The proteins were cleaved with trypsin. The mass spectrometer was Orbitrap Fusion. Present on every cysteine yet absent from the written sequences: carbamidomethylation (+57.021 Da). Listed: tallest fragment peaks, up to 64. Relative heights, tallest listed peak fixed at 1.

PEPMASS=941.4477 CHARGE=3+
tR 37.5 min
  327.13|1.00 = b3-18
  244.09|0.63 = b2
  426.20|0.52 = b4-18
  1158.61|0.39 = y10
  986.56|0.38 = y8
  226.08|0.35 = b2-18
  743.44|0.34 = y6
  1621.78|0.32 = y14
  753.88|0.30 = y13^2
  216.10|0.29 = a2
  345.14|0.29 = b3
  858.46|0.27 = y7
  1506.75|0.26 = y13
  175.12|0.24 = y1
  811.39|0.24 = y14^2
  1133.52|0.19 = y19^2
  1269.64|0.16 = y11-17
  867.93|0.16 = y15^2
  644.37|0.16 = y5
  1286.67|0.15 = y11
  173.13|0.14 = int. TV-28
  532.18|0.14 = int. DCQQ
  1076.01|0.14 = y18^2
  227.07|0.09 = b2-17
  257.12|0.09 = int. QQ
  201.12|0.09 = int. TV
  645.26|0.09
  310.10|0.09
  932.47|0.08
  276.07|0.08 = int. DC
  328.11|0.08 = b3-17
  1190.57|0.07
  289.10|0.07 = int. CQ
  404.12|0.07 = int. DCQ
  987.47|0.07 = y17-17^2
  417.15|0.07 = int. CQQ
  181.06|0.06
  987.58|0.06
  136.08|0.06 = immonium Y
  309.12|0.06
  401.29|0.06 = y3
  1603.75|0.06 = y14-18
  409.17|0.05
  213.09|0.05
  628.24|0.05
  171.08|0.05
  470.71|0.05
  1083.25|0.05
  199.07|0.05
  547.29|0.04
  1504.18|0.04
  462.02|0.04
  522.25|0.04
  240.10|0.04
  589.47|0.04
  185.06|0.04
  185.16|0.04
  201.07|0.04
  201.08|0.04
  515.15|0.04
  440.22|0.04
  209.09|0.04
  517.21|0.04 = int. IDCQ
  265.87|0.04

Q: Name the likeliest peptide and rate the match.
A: NETVIDCQQIDGYQGDKDVNELLR
How sure: confident

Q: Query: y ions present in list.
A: y1, y3, y5, y6, y7, y8, y10, y11, y13, y14, y15, y18 and y19.

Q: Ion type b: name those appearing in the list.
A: b2 and b3.